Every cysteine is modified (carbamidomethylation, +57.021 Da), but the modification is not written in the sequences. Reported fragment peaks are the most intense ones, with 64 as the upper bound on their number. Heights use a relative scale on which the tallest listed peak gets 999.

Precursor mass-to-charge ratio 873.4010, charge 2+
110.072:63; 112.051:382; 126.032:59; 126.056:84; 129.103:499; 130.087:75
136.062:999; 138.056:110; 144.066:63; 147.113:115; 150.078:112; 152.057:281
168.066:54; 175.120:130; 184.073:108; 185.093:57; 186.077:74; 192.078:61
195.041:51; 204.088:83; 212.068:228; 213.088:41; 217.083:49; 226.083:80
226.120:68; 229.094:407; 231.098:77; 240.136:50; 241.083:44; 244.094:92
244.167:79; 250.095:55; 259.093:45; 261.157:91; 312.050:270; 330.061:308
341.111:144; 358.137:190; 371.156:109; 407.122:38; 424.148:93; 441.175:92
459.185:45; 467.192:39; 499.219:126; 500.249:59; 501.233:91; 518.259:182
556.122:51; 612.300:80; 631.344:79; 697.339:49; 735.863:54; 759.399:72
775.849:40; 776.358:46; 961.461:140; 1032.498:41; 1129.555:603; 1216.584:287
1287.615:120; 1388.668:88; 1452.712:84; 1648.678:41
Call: NNETASPASDQIQENK [confident, 99%]
Error: +0.6 ppm
Matched intensity: 46%
Backbone bonds with an ion: 12 of 15
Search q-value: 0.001
From protein: G-protein coupled receptors family 1 profile domain-containing protein (A0A913XED6)
Species: Exaiptasia diaphana
Observed mass: 1744.787 Da
Stretches of unproven order: S9-D10, Q13-E14
Peak annotations: 129.10 y1-H2O, 130.09 y1-NH3, 147.11 y1, 212.07 b2-NH3, 229.09 b2, 261.16 y2, 341.11 b3-NH3, 358.14 b3, 371.16 int PASD, 441.18 b4-H2O, 459.19 b4, 499.22 int PASDQ, 500.25 y4-H2O, 501.23 y4-NH3, 518.26 y4, 612.30 int PASDQI, 631.34 y5, 759.40 y6, 961.46 y8, 1032.50 y9, 1129.56 y10, 1216.58 y11, 1287.62 y12, 1388.67 y13

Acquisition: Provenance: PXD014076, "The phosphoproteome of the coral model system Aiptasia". The biological material was derived from Exaiptasia diaphana. Conditions of this sample: material: whole anemones; extract: TiO2 phosphopeptide enrichment after high pH fractionation. The enzyme used for digestion was trypsin. Note that fragments of known charge are reported as if singly charged.